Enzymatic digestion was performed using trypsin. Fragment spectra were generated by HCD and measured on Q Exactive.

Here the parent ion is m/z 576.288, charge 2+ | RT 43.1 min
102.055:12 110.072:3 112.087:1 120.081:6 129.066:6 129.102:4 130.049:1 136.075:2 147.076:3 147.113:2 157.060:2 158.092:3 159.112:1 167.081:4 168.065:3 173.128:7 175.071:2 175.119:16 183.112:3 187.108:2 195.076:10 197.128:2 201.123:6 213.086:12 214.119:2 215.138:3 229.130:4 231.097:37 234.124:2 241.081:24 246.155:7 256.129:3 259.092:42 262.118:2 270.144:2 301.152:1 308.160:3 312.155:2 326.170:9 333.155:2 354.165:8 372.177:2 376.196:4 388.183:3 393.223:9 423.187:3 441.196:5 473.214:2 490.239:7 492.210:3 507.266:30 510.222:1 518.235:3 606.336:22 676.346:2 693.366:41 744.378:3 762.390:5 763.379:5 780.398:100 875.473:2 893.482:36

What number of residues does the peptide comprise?
10 residues long.

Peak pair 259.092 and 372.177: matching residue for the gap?
The match is leucine or isoleucine (L/I): gap 113.085, residue mass 113.084.

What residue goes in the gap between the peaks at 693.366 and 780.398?
Here the gap is 87.032, a match for serine (S) with its residue mass of 87.032.

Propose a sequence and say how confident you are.
EEISSVNFAR - 99%

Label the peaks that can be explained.
175.119: y1, 246.155: y2, 393.223: y3, 507.266: y4, 606.336: y5, 693.366: y6, 780.398: y7, 893.482: y8, 259.092: b2, 372.177: b3, 158.092: y1-17, 229.130: y2-17, 376.196: y3-17, 490.239: y4-17, 676.346: y6-17, 762.390: y7-18, 875.473: y8-18, 241.081: b2-18, 354.165: b3-18, 441.196: b4-18, 102.055: a1, 231.097: a2, 147.076: int. SS-28, 157.060: int. SS-18, 159.112: int. SV-28, 173.128: int. IS-28, 175.071: int. SS, 183.112: int. IS-18, 187.108: int. SV, 201.123: int. IS, 214.119: int. VN, 234.124: int. NF-28, 262.118: int. NF, 301.152: int. SVN, 333.155: int. NFA, 388.183: int. SSVN, 112.087: imm. R-17, 120.081: imm. F

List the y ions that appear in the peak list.
y1, y2, y3, y4, y5, y6, y7 and y8.